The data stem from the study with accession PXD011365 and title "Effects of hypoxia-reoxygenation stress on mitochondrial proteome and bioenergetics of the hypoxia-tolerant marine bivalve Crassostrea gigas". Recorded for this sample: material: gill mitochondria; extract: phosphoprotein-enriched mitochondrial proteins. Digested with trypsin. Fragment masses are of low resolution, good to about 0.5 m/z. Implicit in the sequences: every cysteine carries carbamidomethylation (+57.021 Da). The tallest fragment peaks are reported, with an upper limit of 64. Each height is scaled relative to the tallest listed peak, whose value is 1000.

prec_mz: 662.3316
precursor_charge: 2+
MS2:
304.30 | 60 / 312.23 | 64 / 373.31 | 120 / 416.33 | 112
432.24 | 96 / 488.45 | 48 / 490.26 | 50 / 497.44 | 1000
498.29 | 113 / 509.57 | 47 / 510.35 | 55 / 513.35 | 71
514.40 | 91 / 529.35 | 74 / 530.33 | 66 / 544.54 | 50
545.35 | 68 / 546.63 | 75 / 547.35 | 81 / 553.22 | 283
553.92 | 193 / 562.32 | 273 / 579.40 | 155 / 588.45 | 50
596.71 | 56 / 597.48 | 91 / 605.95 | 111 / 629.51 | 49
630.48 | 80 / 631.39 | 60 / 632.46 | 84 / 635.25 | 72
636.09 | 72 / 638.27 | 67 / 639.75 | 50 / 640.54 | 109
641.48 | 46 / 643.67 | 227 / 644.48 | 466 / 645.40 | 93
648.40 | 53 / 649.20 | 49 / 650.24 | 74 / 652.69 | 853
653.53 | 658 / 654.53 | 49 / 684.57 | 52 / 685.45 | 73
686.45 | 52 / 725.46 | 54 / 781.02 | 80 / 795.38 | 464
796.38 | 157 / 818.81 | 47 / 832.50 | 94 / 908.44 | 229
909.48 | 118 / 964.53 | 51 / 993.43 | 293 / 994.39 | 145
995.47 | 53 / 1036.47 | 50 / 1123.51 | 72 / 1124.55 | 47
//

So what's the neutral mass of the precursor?
With 1.00728 as the proton mass, (m/z − 1.00728) × 2 = 1322.649 Da.

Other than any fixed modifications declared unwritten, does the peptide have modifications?
Modifications to report: none.

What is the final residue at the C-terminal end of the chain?
Residue: arginine (R).

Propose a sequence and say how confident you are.
1. ISSQLESFQER | 99%

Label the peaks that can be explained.
y2 (304.30), b4 (416.33), y3 (432.24), b5 (529.35), y4-NH3 or y9++ (562.32), y4 (579.40), y10++ (605.95), y5-H2O (648.40), y6 (795.38), y6 iso1 (796.38), y7 (908.44), y7 iso1 (909.48), y8 (1036.47), y9 (1123.51), y9 iso1 (1124.55)

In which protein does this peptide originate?
Dystrophin (A0A8W8JFQ6), residues 592 to 602 (other genes whose proteins hold it: 1).

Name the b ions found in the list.
b4 and b5.

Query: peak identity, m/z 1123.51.
Assignment for m/z 1123.51: y9, i.e. the last 9 residues (SQLESFQER), charge 1+.

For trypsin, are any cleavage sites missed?
None were missed.